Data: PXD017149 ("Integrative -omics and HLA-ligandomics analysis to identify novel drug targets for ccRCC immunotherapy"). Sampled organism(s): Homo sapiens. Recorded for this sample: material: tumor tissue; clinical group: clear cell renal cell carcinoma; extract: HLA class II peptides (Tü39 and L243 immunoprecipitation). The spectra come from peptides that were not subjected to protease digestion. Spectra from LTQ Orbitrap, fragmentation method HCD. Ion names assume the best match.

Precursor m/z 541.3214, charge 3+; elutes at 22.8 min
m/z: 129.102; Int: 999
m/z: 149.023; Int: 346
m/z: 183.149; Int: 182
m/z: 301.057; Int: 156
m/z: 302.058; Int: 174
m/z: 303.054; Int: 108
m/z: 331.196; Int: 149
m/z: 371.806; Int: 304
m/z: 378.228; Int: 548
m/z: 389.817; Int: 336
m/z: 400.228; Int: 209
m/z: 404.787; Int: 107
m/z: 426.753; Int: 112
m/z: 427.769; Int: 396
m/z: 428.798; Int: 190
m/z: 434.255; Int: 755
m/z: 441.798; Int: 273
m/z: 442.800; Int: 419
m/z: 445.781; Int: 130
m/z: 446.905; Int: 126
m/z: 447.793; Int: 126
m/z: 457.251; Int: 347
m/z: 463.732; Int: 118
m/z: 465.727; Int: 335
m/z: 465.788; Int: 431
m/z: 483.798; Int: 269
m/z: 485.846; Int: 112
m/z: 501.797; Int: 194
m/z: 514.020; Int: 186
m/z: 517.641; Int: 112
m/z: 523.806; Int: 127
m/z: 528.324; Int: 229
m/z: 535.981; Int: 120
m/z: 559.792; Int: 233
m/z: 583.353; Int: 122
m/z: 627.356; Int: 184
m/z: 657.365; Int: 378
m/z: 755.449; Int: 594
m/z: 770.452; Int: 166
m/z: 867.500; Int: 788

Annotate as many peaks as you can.
y4 400.23, y5 +K 528.32, y6 +E 657.37, y7 +I 770.45, y8 +P 867.50, y8 2+ 434.26, y11 2+ +IGK 583.35, b4 457.25, b6 +IG 627.36, b7 +K 755.45, b7 2+ 378.23, b8 2+ +P 426.75

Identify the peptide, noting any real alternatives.
RGKDIGKPIEKGPRA [very strong]

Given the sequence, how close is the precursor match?
theoretical_mz=541.3214; error=0.0 ppm.